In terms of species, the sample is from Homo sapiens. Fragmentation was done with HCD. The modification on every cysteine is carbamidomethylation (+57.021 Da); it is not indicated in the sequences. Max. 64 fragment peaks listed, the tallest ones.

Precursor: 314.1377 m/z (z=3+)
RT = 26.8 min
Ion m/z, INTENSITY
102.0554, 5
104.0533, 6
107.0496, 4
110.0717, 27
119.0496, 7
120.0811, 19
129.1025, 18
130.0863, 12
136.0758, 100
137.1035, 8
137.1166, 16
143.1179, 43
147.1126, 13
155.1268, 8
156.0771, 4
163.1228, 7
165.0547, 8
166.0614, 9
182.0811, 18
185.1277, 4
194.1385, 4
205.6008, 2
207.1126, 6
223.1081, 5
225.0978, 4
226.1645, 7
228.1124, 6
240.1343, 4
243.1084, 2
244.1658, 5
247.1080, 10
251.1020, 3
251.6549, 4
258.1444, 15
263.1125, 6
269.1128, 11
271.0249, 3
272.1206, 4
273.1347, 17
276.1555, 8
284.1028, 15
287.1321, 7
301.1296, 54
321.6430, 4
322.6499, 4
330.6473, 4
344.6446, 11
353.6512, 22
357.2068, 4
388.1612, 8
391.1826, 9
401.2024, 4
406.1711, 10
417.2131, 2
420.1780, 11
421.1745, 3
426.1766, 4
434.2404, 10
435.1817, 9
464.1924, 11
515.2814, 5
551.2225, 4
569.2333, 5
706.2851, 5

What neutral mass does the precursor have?
In daltons, 939.391, from (m/z − 1.00728) × 3.

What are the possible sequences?
AYHYHSY 99%

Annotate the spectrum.
136.08 immonium Y, 110.07 immonium H, 353.65 y5(2+), 182.08 y1, 464.19 internal YHY, 269.11 y2, 344.64 y5-18(2+), 406.17 y3, 435.18 y6(2+), 388.16 y3-18, 207.11 a2, 569.23 y4, 551.22 y4-18, 426.18 y6-18(2+), 251.10 y2-18

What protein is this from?
DnaJ homolog subfamily C member 10 (DNAJC10, Q8IXB1), residues 644 to 650.

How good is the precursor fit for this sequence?
Theoretical m/z = 314.1364, thus error = +4.0 ppm.

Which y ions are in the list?
y1, y2, y3, y4, y5 and y6.